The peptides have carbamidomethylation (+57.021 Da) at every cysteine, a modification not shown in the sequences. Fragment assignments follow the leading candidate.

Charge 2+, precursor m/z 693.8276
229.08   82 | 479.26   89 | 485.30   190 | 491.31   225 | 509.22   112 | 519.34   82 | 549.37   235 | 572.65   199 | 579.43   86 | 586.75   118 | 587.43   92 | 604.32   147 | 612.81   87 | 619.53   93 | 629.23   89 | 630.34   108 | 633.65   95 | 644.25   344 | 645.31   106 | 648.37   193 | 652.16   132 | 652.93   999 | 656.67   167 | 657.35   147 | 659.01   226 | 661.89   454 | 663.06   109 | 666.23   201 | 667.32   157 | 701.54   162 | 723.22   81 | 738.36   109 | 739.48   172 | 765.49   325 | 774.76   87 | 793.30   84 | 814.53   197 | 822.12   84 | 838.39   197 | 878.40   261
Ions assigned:
y4	549.37
y6 +TD	765.49
y7 +L	878.40
b4	509.22
b6 +LT	723.22
b7 +D	838.39
b4-H2O	491.31
b5-H2O	604.32
Likeliest peptide: ENQHLTDM(+15.99)NLR
Certainty: 99%
Mods: oxidation on M8 | Molecular formula: C55H91N19O21S | Theoretical neutral mass: 1385.6358 Da | Precursor error: +3.5 ppm | Bond coverage: 4 of 10 | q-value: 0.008 | Protein: NADH dehydrogenase I, M subunit (MXAN_1081, Q1DDD2) | Residues: 483-493 | Stretches of unproven order: E1-H4, M8-R11

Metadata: enzyme=trypsin. Acquired on LTQ Orbitrap Elite with CID. Low-resolution MS/MS; allow 0.5 m/z on fragment masses.